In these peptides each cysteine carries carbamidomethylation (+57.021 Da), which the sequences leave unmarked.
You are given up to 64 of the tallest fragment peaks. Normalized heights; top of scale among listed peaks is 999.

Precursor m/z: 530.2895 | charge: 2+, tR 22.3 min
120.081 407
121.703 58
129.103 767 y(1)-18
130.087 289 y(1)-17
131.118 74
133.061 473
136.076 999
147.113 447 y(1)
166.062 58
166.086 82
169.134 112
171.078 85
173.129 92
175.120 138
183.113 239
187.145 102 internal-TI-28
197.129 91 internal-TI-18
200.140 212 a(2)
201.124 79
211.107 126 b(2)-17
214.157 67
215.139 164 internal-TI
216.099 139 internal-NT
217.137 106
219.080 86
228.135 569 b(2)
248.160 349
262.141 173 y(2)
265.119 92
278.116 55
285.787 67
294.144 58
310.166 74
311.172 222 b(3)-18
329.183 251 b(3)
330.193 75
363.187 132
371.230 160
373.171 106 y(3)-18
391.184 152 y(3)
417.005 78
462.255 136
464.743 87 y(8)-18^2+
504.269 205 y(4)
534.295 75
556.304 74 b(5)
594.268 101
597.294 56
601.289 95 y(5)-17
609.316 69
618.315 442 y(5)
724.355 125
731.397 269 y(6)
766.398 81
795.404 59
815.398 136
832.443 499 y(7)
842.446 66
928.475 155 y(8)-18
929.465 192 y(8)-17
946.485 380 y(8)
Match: INTINIEDK
Estimated confidence: 99%
Modified residues: none | Formula: C45H78N12O17 | Calculated monoisotopic mass: 1058.5608 Da | Neutral mass: 1058.564 Da | Residues whose order the peaks leave open: none

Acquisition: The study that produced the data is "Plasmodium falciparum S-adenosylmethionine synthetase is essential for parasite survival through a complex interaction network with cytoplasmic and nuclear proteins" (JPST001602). Sample conditions: organism: Plasmodium falciparum; strain: NF54; extract: streptavidin pull-down of biotinylated proteins; method: nanoLC-MS/MS Orbitrap Exploris 480 DDA positive mode. Proteolysis was carried out with trypsin. Fragmented using HCD.